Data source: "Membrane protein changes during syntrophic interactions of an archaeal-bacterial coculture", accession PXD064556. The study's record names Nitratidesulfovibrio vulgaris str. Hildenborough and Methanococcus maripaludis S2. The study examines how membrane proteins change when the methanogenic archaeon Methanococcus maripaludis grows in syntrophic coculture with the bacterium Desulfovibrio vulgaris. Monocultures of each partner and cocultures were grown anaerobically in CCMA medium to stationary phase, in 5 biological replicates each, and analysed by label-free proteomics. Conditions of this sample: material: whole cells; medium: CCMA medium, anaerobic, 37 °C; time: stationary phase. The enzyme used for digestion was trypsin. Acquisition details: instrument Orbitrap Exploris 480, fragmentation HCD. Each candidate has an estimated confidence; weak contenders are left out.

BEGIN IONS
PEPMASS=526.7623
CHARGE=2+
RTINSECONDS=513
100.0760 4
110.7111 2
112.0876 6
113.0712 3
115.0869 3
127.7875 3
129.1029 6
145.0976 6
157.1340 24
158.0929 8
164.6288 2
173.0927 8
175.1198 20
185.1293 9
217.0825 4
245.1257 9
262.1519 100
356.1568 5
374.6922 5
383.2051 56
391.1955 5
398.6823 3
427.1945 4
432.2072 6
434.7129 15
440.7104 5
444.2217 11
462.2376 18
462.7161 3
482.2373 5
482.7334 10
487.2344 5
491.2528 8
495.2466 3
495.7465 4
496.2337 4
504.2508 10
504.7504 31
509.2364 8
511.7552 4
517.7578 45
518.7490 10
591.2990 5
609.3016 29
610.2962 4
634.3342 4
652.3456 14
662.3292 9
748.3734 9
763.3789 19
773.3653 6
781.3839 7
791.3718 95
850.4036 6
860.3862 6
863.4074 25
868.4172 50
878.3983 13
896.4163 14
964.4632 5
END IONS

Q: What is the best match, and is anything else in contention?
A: {"ATDRFAESR": "very strong"}

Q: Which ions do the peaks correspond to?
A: {"y1": 175.1198, "y2": 262.1519, "y3": 391.1955, "y4": 462.2376, "y5": 609.3016, "y6++": 383.2051, "b2": 173.0927, "b4": 444.2217, "b6": 662.3292, "b7": 791.3718, "b8": 878.3983, "y1-NH3": 158.0929, "y2-NH3": 245.1257, "y6-NH3": 748.3734, "y6-NH3++": 374.6922, "y7-NH3": 863.4074, "y7-NH3++": 432.2072, "y8-H2O++": 482.2373, "y8-NH3++": 482.7334, "b4-NH3": 427.1945, "b7-H2O": 773.3653, "b8-H2O": 860.3862, "a2": 145.0976, "a6": 634.3342, "a7": 763.3789, "a8": 850.4036, "parent-H2O++": 517.7578, "int TD": 217.0825, "imm R-NH3": 112.0876}

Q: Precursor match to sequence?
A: With a calculated m/z of 526.7596, the error comes to +5.1 ppm.

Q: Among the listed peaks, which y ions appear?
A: y1, y2, y3, y4, y5 and y6.

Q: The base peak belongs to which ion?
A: That peak, m/z 262.1519, is y2: the last 2 residues (SR), charge 1+.